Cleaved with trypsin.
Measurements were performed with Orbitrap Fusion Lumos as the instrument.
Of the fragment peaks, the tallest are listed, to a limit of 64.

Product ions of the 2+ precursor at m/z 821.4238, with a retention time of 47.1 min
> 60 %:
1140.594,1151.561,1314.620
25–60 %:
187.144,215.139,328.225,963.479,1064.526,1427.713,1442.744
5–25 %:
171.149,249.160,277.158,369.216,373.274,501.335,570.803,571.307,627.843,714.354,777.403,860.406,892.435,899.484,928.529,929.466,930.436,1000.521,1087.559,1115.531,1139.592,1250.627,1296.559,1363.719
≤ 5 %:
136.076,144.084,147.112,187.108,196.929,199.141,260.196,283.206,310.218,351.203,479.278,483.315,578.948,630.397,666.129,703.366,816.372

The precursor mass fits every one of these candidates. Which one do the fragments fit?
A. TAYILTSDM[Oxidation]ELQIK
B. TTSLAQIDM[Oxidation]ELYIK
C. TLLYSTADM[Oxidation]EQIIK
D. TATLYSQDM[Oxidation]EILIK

Choice C, TLLYSTADM[Oxidation]EQIIK.

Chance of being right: 99%
Assignments:
136.076 Y immonium
147.112 y1
187.144 a2
215.139 b2
260.196 y2
310.218 b3-18
328.225 b3
373.274 y3
501.335 y4
714.354 y12^2
777.403 y6
892.435 y7
899.484 y8-64
963.479 y8
1000.521 y9-64
1064.526 y9
1087.559 y10-64
1151.561 y10
1250.627 y11-64
1314.620 y11
1427.713 y12